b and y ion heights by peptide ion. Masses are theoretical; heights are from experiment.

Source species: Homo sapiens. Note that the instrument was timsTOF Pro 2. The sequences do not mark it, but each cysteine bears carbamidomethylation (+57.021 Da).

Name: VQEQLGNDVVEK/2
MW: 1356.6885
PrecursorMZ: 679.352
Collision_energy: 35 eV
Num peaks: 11
228.1343 90 b2
357.1768 72 b3
474.2922 41 y4
485.2354 25 b4
598.3195 100 b5
703.3621 42 y6
760.3835 81 y7
873.4677 74 y8
1001.5262 51 y9
1082.5476 54 b10
1130.5688 29 y10

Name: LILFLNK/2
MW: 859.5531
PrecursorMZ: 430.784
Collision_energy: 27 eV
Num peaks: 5
261.1557 100 y2
374.2398 8 y3
521.3082 78 y4
634.3923 46 y5
747.4763 71 y6

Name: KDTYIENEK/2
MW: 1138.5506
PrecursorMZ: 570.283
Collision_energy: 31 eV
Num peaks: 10
244.1292 64 b2
390.1983 65 y3
508.2402 48 b4
519.2409 49 y4
632.3250 100 y5
795.3883 46 y6
864.4098 48 b7
896.4360 66 y7
993.4524 62 b8
1011.4630 33 y8

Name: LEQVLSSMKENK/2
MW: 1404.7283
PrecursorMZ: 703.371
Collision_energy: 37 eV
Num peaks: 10
371.1925 60 b3
470.2609 35 b4
518.2933 28 y4
583.3450 51 b5
649.3338 44 y5
736.3658 41 y6
823.3978 100 y7
936.4819 63 y8
1035.5503 78 y9
1163.6089 21 y10

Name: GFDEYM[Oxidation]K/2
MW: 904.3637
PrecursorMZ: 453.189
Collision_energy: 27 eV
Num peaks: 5
294.1482 86 y2
320.1241 29 b3
457.2115 100 y3
586.2542 23 y4
701.2811 37 y5

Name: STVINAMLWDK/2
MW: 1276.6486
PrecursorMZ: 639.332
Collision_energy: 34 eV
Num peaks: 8
262.1397 64 y2
288.1554 89 b3
586.3195 39 b6
692.3436 67 y5
763.3807 100 y6
877.4236 64 y7
990.5077 72 y8
1016.5234 38 b9

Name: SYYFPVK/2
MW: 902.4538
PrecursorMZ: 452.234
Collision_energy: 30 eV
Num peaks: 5
343.2340 64 y3
490.3024 15 y4
653.3657 100 y5
658.2872 79 b5
816.4291 51 y6

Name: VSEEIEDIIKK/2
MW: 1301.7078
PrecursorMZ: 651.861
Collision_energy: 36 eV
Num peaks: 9
275.2078 99 y2
316.1503 100 b3
445.1929 77 b4
501.3759 76 y4
745.4454 65 y6
858.5295 70 y7
987.5721 67 y8
1116.6146 69 y9
1203.6467 41 y10

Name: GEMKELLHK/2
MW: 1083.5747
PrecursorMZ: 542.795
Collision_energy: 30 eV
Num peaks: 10
318.1118 94 b3
397.2558 100 y3
510.3398 55 y4
575.2494 62 b5
639.3824 41 y5
688.3334 36 b6
767.4774 62 y6
801.4175 48 b7
898.5179 28 y7
938.4764 100 b8

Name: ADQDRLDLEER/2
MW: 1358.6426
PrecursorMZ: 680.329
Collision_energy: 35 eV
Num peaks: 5
433.2041 100 y3
661.3151 70 y5
774.3992 58 y6
814.3690 32 b7
1056.4956 61 b9

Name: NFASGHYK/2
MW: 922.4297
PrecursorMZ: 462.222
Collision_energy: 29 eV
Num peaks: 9
262.1186 21 b2
310.1761 19 y2
420.1878 9 b4
447.2350 14 y3
504.2565 15 y4
591.2885 25 y5
662.3256 100 y6
777.3315 17 b7
809.3940 7 y7